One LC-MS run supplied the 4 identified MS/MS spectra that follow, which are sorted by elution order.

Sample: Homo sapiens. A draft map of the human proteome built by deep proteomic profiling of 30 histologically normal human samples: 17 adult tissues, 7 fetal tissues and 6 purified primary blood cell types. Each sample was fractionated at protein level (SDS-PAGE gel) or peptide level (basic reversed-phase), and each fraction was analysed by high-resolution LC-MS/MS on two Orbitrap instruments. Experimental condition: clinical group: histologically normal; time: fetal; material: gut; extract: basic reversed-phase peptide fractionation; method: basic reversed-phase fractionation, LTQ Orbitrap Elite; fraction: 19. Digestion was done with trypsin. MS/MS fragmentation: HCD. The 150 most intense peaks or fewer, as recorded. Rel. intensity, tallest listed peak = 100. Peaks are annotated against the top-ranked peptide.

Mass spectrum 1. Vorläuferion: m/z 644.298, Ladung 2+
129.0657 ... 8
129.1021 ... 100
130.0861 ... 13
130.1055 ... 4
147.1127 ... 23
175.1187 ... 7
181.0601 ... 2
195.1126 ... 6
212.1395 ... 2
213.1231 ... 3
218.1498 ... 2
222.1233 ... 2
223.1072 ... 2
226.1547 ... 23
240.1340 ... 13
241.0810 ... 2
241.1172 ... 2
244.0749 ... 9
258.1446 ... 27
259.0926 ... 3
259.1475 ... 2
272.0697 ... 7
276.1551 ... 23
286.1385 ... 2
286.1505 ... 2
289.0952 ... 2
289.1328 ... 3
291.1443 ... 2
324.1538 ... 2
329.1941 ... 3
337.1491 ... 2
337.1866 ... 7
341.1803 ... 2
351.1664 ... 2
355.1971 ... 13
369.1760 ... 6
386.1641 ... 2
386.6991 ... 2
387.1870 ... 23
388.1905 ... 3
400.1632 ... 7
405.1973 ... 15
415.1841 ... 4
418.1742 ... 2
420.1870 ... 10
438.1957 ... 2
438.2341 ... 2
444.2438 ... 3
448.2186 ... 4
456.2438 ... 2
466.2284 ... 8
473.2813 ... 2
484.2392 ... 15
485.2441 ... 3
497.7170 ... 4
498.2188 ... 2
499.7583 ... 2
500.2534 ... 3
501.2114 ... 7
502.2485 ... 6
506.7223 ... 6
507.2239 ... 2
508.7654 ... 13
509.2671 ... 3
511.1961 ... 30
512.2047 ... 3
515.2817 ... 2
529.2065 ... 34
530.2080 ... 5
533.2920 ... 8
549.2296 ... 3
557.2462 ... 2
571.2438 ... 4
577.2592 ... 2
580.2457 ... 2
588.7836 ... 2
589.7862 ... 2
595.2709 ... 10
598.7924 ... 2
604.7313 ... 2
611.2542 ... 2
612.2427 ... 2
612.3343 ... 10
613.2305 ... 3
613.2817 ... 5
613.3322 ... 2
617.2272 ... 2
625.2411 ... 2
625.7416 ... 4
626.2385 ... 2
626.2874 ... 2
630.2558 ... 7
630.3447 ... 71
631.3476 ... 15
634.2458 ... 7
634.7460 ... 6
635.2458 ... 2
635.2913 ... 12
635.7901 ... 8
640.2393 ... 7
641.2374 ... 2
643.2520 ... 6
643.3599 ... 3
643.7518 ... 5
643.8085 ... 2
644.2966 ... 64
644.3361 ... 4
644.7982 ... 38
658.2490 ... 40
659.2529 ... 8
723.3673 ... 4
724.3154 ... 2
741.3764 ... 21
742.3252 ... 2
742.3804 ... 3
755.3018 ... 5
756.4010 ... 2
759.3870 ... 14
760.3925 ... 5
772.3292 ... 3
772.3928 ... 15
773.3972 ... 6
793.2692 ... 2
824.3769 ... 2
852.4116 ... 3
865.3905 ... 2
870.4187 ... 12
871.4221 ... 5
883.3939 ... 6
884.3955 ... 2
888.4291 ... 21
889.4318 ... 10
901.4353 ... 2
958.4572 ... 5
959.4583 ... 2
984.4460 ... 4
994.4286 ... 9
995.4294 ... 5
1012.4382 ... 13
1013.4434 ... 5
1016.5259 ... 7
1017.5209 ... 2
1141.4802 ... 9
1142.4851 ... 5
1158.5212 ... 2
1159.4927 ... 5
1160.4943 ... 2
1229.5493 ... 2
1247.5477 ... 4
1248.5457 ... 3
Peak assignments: 129.1021 is y1-H2O, 130.0861 is y1-NH3, 130.1055 is y1-H2O 13C, 147.1127 is y1, 226.1547 is int PK, 241.0810 is int EE-H2O, 244.0749 is a2, 258.1446 is y2-H2O, 259.0926 is int EE, 259.1475 is y2-H2O 13C, 272.0697 is b2, 276.1551 is y2, 289.1328 is int C[+57.0215]K, 337.1866 is int EPK-H2O, 355.1971 is int EPK, 387.1870 is y3-H2O, 388.1905 is y3-H2O 13C, 400.1632 is b3, 405.1973 is y3, 418.1742 is int C[+57.0215]KE, 484.2392 is int KEEP, 485.2441 is int KEEP 13C, 497.7170 is b8-H2O^2, 498.2188 is b8-H2O^2 13C, 499.7583 is y8-H2O^2, 500.2534 is y8-NH3^2, 501.2114 is a4, 506.7223 is b8^2, 507.2239 is b8^2 13C, 508.7654 is y8^2, 509.2671 is y8^2 13C, 511.1961 is b4-H2O, 515.2817 is y4-H2O, 529.2065 is b4, 530.2080 is b4 13C, 533.2920 is y4, 571.2438 is b9^2, 588.7836 is y9^2, 612.3343 is y5-H2O, 613.3322 is y5-H2O 13C, 630.2558 is a5, 630.3447 is y5, 631.3476 is y5 13C, 635.2913 is p-H2O^2, 635.7901 is p-H2O^2 13C, 640.2393 is b5-H2O, 641.2374 is b5-H2O 13C, 644.2966 is p^2, 644.7982 is p^2 13C, 658.2490 is b5, 659.2529 is b5 13C, 741.3764 is y6-H2O, 742.3804 is y6-H2O 13C, 755.3018 is b6, 759.3870 is y6, 760.3925 is y6 13C, 865.3905 is b7-H2O, 870.4187 is y7-H2O, 871.4221 is y7-H2O 13C, 883.3939 is b7, 884.3955 is b7 13C, 888.4291 is y7, 889.4318 is y7 13C, 984.4460 is a8, 994.4286 is b8-H2O, 995.4294 is b8-H2O 13C, 1012.4382 is b8, 1013.4434 is b8 13C, 1016.5259 is y8, 1017.5209 is y8 13C, 1141.4802 is b9, 1142.4851 is b9 13C
Call: [-17.0265]-QC[+57.0215]KEEPKEEK (near certain, 99%)
Calculated monoisotopic mass: 1286.5813 Da; Neutral mass: 1286.581 Da

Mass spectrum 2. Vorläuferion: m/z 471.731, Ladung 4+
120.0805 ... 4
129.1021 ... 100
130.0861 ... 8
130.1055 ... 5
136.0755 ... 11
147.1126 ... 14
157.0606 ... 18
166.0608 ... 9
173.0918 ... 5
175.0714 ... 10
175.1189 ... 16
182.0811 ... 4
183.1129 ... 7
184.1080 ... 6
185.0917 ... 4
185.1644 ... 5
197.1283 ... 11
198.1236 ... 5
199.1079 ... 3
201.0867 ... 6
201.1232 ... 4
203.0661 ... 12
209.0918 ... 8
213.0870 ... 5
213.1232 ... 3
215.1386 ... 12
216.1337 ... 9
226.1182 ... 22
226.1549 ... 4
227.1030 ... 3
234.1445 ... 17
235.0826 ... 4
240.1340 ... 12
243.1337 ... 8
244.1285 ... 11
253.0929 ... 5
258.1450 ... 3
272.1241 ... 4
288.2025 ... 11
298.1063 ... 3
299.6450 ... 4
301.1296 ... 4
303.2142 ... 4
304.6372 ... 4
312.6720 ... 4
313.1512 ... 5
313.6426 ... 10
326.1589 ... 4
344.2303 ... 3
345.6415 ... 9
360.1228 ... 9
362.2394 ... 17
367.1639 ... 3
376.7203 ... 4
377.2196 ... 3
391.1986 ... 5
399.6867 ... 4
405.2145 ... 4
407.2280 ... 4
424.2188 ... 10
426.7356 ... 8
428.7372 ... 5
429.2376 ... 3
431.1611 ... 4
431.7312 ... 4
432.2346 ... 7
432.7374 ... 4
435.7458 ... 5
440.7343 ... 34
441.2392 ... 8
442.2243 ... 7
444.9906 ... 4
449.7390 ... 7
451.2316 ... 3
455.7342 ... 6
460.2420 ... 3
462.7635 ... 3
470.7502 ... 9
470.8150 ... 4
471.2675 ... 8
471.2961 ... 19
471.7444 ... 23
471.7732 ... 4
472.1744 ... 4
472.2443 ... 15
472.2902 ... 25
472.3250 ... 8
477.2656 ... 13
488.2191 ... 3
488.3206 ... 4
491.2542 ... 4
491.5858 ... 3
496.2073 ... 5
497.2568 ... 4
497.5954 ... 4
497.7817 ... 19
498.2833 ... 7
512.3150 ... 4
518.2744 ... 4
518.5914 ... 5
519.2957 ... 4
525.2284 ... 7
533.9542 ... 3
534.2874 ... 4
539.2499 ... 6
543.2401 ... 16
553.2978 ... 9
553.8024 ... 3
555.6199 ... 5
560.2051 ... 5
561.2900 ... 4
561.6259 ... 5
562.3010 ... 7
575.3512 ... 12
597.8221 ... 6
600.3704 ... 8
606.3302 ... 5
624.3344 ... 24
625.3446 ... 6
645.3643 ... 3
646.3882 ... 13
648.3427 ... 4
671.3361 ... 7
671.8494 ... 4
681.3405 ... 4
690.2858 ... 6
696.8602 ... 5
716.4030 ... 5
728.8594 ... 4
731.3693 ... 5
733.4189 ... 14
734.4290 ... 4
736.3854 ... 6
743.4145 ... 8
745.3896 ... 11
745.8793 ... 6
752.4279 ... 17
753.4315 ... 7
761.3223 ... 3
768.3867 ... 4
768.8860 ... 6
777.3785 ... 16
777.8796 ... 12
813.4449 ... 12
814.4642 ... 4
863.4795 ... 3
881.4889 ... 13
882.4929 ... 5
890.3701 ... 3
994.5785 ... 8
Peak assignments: 120.0805 is imm F, 129.1021 is y1-H2O, 130.0861 is y1-NH3, 130.1055 is y1-H2O 13C, 147.1126 is y1, 175.0714 is a2, 203.0661 is b2, 216.1337 is y2-H2O, 234.1445 is y2, 272.1241 is b5^2, 312.6720 is y5^2, 313.1512 is b3-H2O, 344.2303 is y3-H2O, 345.6415 is b6^2, 360.1228 is int PDM[+15.9949], 362.2394 is y3, 376.7203 is y6^2, 377.2196 is y6^2 13C, 391.1986 is int KFD, 405.2145 is int EKF, 431.1611 is int PDM[+15.9949]A, 432.2346 is y7-H2O^2, 432.7374 is y7-H2O^2 13C, 455.7342 is p-CH4SO^4, 460.2420 is y4-NH3, 477.2656 is y4, 488.2191 is int KPDM[+15.9949], 497.7817 is y8^2, 498.2833 is y8^2 13C, 518.5914 is y13^3, 519.2957 is int KFDK, 525.2284 is b5-H2O, 543.2401 is b5, 553.2978 is y9-H2O^2, 553.8024 is y9-H2O^2 13C, 560.2051 is int PDM[+15.9949]AE, 561.2900 is y14^3, 561.6259 is y14^3 13C, 562.3010 is y9^2, 597.8221 is y10^2, 606.3302 is y5-H2O, 624.3344 is y5, 671.3361 is y11^2, 728.8594 is y12^2, 752.4279 is y6, 753.4315 is y6 13C, 777.3785 is y13^2, 777.8796 is y13^2 13C
Call: SDKPDM[+15.9949]AEIEKFDKSK (near certain, 99%)
Calculated monoisotopic mass: 1882.8982 Da; Neutral mass: 1882.895 Da

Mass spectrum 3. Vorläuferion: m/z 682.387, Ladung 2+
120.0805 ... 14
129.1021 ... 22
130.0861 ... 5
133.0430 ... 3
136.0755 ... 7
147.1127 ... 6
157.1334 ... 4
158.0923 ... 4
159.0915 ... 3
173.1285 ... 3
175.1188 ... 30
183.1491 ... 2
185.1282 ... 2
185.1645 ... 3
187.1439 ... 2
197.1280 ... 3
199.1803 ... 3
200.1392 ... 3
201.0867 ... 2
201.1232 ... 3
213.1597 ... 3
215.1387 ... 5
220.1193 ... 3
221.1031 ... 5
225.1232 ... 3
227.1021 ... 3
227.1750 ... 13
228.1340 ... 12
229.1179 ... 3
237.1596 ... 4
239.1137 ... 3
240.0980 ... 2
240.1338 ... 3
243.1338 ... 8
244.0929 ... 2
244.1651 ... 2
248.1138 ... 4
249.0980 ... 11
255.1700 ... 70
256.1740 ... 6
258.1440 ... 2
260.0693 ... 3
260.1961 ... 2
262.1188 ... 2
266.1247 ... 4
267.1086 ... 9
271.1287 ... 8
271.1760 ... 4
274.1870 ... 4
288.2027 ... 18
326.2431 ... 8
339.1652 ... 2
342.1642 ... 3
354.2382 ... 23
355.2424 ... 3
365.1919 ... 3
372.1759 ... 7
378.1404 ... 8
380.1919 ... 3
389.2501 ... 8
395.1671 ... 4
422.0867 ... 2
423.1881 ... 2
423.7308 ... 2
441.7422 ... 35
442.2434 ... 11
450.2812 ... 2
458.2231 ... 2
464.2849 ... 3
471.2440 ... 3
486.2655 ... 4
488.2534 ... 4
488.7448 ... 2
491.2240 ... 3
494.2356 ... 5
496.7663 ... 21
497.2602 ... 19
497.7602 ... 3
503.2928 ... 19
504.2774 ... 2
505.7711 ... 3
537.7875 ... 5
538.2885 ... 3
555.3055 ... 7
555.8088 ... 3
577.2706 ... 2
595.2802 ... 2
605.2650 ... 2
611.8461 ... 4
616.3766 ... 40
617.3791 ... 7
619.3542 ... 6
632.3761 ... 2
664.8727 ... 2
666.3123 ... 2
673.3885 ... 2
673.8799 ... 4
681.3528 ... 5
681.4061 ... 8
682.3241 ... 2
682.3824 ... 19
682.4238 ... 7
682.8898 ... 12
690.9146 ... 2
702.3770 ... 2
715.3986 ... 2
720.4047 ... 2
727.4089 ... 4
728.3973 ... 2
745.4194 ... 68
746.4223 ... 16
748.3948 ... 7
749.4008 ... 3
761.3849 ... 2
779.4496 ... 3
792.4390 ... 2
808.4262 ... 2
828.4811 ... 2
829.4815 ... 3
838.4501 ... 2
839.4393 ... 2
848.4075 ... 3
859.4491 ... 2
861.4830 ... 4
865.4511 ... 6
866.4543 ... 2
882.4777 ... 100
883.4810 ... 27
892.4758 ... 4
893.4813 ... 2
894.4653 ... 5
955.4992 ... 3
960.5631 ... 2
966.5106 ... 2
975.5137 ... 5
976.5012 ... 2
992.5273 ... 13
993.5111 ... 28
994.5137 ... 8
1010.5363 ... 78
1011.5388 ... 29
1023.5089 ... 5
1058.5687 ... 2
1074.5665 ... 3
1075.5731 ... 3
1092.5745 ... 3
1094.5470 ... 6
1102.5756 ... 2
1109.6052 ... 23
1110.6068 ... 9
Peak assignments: 158.0923 is y1-NH3, 175.1188 is y1, 187.1439 is int TL-CO, 197.1280 is int TL-H2O, 200.1392 is int VQ-CO, 215.1387 is int TL, 225.1232 is int EI-H2O, 227.1750 is a2, 228.1340 is int VQ, 237.1596 is b2-H2O, 239.1137 is int HE-CO, 243.1338 is int EI, 249.0980 is int HE-H2O, 255.1700 is b2, 256.1740 is b2 13C, 266.1247 is int QH, 267.1086 is int HE, 271.1760 is y2-NH3, 288.2027 is y2, 326.2431 is a3, 354.2382 is b3, 355.2424 is b3 13C, 365.1919 is int VQH, 380.1919 is int HEI, 389.2501 is y3, 395.1671 is int QHE, 441.7422 is y7^2, 442.2434 is y7^2 13C, 458.2231 is int EINT, 464.2849 is b4-H2O, 486.2655 is y4-NH3, 494.2356 is int VQHE, 496.7663 is y8-H2O^2, 497.2602 is y8-NH3^2, 497.7602 is y8-NH3^2 13C, 503.2928 is y4, 505.7711 is y8^2, 555.3055 is y9^2, 555.8088 is y9^2 13C, 616.3766 is y5, 617.3791 is y5 13C, 619.3542 is b5, 673.3885 is p-H2O^2, 673.8799 is p-NH3^2, 682.3824 is p^2, 682.8898 is p^2 13C, 720.4047 is a6, 727.4089 is y6-H2O, 728.3973 is y6-NH3, 745.4194 is y6, 746.4223 is y6 13C, 748.3948 is b6, 749.4008 is b6 13C, 861.4830 is b7, 865.4511 is y7-NH3, 866.4543 is y7-NH3 13C, 882.4777 is y7, 883.4810 is y7 13C, 992.5273 is y8-H2O, 993.5111 is y8-NH3, 994.5137 is y8-NH3 13C, 1010.5363 is y8, 1011.5388 is y8 13C, 1058.5687 is b9-H2O, 1092.5745 is y9-NH3, 1109.6052 is y9, 1110.6068 is y9 13C
Call: [+42.0106]-LVVQHEINTLR (near certain, 99%)
Calculated monoisotopic mass: 1362.7619 Da; Neutral mass: 1362.759 Da

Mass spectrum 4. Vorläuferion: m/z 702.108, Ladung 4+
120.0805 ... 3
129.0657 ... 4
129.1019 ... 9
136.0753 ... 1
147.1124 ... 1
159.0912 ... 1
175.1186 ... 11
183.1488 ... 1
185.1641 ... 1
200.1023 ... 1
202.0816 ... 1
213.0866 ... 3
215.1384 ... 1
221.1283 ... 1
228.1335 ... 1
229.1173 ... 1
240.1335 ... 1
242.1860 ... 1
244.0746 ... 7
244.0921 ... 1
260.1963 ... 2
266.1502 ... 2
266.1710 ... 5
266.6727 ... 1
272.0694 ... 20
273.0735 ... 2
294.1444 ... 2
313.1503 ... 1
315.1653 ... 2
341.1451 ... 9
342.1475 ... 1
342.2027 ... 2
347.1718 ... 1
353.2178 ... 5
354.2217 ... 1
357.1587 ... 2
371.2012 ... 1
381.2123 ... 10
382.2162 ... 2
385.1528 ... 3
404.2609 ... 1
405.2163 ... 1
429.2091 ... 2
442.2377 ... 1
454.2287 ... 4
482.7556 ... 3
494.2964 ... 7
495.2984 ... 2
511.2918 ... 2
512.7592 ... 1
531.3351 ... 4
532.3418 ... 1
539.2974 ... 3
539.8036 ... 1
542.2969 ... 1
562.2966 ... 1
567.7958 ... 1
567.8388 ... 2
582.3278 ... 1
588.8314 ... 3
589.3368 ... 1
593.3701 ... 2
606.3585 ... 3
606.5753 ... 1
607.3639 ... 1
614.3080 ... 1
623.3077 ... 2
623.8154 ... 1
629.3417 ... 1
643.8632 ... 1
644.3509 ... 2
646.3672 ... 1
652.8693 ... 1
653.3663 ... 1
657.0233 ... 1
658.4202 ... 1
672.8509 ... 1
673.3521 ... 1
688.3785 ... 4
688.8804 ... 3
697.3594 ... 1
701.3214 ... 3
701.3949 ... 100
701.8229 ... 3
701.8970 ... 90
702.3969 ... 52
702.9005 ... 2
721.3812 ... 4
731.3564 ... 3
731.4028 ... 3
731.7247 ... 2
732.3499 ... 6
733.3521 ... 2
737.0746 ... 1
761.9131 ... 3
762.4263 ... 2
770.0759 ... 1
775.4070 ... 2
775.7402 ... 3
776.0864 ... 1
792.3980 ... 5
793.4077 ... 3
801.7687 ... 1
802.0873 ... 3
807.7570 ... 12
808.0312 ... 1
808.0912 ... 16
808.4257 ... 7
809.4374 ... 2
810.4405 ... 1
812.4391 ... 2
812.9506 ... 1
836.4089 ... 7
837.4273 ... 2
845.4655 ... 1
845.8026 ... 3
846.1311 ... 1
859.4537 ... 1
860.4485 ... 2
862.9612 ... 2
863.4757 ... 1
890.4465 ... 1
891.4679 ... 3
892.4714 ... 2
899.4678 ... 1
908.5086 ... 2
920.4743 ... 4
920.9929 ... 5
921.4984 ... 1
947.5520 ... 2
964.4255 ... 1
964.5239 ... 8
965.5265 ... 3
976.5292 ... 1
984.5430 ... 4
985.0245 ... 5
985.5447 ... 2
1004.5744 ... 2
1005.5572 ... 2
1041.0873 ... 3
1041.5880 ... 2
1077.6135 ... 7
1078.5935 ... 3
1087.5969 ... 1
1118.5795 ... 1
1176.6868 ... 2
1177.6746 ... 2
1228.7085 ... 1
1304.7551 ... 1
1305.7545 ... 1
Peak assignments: 120.0805 is imm F, 175.1186 is y1, 244.0746 is a2, 272.0694 is b2, 273.0735 is b2 13C, 341.1451 is int PDQ, 342.1475 is int PDQ 13C, 347.1718 is int FAQ, 357.1587 is a3, 385.1528 is b3, 404.2609 is y3, 454.2287 is int LPDQ, 482.7556 is y8^2, 539.2974 is y9^2, 539.8036 is y9^2 13C, 582.3278 is int PDQLK, 588.8314 is y10^2, 589.3368 is y10^2 13C, 606.3585 is y5, 607.3639 is y5 13C, 644.3509 is y11-NH3^2, 688.3785 is y12^2, 688.8804 is y12^2 13C, 721.3812 is y6, 761.9131 is y13^2, 775.4070 is y20^3, 775.7402 is y20^3 13C, 807.7570 is y21^3, 808.0912 is y21^3 13C, 808.4257 is y21^3 13C2, 812.4391 is y14^2, 836.4089 is y7, 862.9612 is y15^2, 920.4743 is y16^2
Call: [-17.0265]-QC[+57.0215]LPDQLKDTTFAQVLKDDTTTKR (near certain, 99%)
Calculated monoisotopic mass: 2804.4015 Da; Neutral mass: 2804.403 Da